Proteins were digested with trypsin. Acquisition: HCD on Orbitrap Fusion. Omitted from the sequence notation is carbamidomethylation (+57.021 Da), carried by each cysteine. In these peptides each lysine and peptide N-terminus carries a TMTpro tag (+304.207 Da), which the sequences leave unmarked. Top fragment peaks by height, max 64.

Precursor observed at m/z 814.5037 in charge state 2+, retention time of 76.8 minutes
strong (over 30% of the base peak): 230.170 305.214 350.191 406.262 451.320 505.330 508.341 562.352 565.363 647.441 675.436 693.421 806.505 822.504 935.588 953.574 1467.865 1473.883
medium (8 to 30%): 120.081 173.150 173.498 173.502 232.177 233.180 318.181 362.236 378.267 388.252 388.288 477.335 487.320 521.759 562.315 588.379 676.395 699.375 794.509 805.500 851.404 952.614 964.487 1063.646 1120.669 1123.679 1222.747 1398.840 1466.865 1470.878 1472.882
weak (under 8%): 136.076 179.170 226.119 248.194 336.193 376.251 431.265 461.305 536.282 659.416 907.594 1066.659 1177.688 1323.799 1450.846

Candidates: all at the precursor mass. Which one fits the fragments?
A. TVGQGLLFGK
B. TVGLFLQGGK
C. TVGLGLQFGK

B
Matched b and y ions: 10 for A, 18 for B and 12 for C.

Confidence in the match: very high, 99%
Labelled peaks:
- 120.08: F immonium
- 305.21: tag ion
- 318.18: internal GLF
- 378.27: a1
- 406.26: b1
- 431.27: internal GLFL
- 451.32: y1
- 477.34: a2
- 487.32: b2-H2O
- 505.33: b2
- 508.34: y2
- 562.35: b3
- 565.36: y3
- 647.44: a4
- 675.44: b4
- 676.40: y4-NH3
- 693.42: y4
- 794.51: a5
- 805.50: precursor-H2O++
- 806.51: y5
- 822.50: b5
- 907.59: a6
- 935.59: b6
- 953.57: y6
- 1063.65: b7
- 1066.66: y7
- 1120.67: b8
- 1123.68: y8
- 1177.69: b9
- 1222.75: y9